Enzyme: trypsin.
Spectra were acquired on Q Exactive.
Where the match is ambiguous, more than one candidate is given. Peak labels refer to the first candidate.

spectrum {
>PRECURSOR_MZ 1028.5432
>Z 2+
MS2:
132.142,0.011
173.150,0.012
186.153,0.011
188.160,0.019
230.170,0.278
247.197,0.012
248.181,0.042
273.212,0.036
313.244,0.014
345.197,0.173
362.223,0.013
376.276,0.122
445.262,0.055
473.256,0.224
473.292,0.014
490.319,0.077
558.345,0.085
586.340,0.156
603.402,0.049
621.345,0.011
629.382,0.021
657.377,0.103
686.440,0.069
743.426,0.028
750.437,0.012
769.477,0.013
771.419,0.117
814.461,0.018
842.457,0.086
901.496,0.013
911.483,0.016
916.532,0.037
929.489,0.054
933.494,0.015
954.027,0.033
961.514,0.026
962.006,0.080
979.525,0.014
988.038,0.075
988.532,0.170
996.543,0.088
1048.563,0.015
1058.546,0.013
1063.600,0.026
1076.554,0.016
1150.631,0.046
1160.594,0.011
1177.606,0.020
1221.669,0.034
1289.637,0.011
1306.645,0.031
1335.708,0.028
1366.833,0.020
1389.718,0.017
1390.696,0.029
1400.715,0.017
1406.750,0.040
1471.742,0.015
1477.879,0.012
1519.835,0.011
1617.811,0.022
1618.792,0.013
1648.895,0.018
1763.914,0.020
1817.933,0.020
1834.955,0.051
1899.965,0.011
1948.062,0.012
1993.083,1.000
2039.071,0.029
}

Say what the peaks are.
376.276 (y1 +K[+229.1629]); 490.319 (y2 +N); 603.402 (y3 +L); 750.437 (y4 +M[+15.9949]); 345.197 (b1 +[+229.1629]-D); 473.256 (b2 +Q); 586.340 (b3 +I); 657.377 (b4 +A); 771.419 (b5 +N); 842.457 (b6 +A); 929.489 (b7 +S); 1076.554 (b8 +F); 1177.606 (b9 +T); 1306.645 (b10 +E); 473.292 (y2-NH3); 686.440 (y4-CH4SO); 916.532 (y6-CH4SO); 1063.600 (y7-CH4SO); 1150.631 (y8-CH4SO); 1221.669 (y9-CH4SO); 1335.708 (y10-CH4SO); 1406.750 (y11-CH4SO); 1519.835 (y12-CH4SO); 911.483 (b7-H2O); 1058.546 (b8-H2O); 445.262 (a2); 558.345 (a3); 629.382 (a4); 743.426 (a5); 814.461 (a6); 901.496 (a7); 1048.563 (a8); 996.543 (parent-CH4SO^2+); 230.170 (cleaved tag)

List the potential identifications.
- [+229.1629]-DQIANASFTEM[+15.9949]LNK[+229.1629], 0.99

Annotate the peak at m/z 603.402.
The identity of the m/z 603.402 peak is y3: the last 3 residues (LNK), charge 1+.

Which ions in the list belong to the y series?
y1, y2, y3 and y4.